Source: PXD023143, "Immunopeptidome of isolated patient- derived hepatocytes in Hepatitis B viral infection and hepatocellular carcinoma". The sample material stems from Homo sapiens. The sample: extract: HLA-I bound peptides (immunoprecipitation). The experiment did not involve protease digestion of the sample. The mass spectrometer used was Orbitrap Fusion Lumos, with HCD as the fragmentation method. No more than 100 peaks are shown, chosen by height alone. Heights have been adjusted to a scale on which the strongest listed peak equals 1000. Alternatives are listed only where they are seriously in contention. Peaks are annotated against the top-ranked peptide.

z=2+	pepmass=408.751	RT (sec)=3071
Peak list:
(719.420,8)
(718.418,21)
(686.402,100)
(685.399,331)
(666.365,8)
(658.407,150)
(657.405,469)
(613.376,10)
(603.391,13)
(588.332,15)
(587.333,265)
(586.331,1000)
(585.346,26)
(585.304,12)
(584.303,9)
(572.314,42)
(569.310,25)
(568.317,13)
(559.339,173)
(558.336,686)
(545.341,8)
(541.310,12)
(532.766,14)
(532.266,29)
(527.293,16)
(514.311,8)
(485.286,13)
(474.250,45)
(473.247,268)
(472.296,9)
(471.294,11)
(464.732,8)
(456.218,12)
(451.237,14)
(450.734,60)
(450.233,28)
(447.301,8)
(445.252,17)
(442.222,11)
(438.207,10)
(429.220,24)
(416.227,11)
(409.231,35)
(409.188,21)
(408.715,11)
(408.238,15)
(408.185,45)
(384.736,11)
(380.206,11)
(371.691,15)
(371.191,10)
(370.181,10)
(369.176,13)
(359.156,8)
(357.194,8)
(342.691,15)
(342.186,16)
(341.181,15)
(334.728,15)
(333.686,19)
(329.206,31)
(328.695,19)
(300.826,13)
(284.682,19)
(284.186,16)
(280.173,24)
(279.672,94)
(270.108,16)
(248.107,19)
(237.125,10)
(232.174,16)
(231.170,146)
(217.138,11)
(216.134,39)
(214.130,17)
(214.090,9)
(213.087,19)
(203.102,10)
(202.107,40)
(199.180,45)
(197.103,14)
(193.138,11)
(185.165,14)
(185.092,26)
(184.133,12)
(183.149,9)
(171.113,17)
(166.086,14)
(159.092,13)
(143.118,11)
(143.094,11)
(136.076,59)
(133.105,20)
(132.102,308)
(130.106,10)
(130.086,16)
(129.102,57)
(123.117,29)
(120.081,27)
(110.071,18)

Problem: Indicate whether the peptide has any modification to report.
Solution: No, there is none to report.

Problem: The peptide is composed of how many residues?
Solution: Length: 8 residues.

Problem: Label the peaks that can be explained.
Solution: 132.102 -> y1 +L; 231.170 -> y2 +V; 214.130 -> b2 +GR; 416.227 -> b4 +TT; 473.247 -> b5 +G; 237.125 -> b5++; 586.331 -> b6 +I; 685.399 -> b7 +V; 197.103 -> b2-NH3; 456.218 -> b5-NH3; 568.317 -> b6-H2O; 569.310 -> b6-NH3; 445.252 -> a5; 558.336 -> a6; 657.405 -> a7; 143.118 -> internal GI-CO; 171.113 -> internal GI; 185.092 -> internal TT-H2O; 203.102 -> internal TT; 133.105 -> y1 isotope; 232.174 -> y2 isotope; 474.250 -> b5 isotope; 559.339 -> a6 isotope; 587.333 -> b6 isotope; 588.332 -> b6 2nd isotope; 658.407 -> a7 isotope; 686.402 -> b7 isotope

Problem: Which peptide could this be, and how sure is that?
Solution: GRTTGIVL [confident, 98%]